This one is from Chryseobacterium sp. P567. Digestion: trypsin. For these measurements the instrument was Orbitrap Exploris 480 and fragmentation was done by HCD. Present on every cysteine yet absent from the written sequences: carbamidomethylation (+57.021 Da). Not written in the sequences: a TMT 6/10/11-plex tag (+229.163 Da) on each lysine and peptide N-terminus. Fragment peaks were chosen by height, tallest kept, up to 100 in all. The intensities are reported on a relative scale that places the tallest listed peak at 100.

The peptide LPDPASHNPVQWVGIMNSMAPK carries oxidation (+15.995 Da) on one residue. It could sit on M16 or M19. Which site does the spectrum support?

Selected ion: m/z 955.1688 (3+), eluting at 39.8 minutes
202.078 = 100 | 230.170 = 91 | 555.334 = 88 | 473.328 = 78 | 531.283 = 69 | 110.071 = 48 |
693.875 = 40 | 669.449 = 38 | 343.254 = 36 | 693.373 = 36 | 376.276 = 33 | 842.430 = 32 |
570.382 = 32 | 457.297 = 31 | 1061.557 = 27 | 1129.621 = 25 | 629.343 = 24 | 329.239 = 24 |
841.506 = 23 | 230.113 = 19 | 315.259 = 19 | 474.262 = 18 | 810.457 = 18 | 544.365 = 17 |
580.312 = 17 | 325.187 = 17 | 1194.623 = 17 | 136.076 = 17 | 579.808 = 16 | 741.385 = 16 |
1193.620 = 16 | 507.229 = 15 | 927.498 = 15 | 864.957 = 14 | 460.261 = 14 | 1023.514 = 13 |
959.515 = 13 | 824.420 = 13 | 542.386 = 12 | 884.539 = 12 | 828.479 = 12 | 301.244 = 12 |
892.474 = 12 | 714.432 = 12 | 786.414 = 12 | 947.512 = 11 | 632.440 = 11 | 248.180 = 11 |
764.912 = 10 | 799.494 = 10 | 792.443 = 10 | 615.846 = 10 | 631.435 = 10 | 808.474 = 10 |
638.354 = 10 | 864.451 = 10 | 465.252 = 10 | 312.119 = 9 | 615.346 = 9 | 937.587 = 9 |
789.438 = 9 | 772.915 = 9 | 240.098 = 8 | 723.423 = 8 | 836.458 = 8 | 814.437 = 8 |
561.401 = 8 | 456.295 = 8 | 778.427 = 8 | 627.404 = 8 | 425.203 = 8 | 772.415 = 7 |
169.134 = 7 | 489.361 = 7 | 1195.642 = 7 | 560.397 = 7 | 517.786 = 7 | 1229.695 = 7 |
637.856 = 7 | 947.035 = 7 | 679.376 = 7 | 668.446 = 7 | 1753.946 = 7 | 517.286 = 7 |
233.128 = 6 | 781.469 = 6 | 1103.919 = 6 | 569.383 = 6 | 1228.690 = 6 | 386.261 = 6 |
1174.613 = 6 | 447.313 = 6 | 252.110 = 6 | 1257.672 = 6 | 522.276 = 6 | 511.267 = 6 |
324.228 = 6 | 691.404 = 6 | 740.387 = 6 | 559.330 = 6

Site = M19; peptide = LPDPASHNPVQWVGIMNSM[Oxidation]APK. Compatible with y4 at 691.404, y5 at 778.427 and y6 at 892.474: M19. Not compatible: M16.

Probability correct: 0.99
Annotation: 110.071 imm(H), 230.170 cleaved tag, 315.259 a1, 325.187 internal PVQ, 343.254 b1, 376.276 y1, 465.252 b7-H2O++, 473.328 y2, 474.262 b7++, 507.229 internal PASHN, 511.267 internal PVQW, 522.276 b8-H2O++, 531.283 b8++, 544.365 y3, 555.334 b3, 579.808 b9++, 580.312 b9++ M+1, 627.404 y4-CH4SO, 629.343 b10++, 691.404 y4, 693.373 b11++, 693.875 b11++ M+1, 714.432 y5-CH4SO, 723.423 b5, 778.427 y5, 786.414 b12++, 792.443 b6-H2O, 810.457 b6, 828.479 y6-CH4SO, 864.451 b14++, 864.957 b14++ M+1, 892.474 y6, 947.512 b7, 959.515 y7-CH4SO, 1023.514 y7, 1061.557 b8, 1129.621 y9-CH4SO, 1193.620 y9, 1194.623 y9 M+1, 1228.690 y10-CH4SO, 1229.695 y10-CH4SO M+1, 1257.672 b10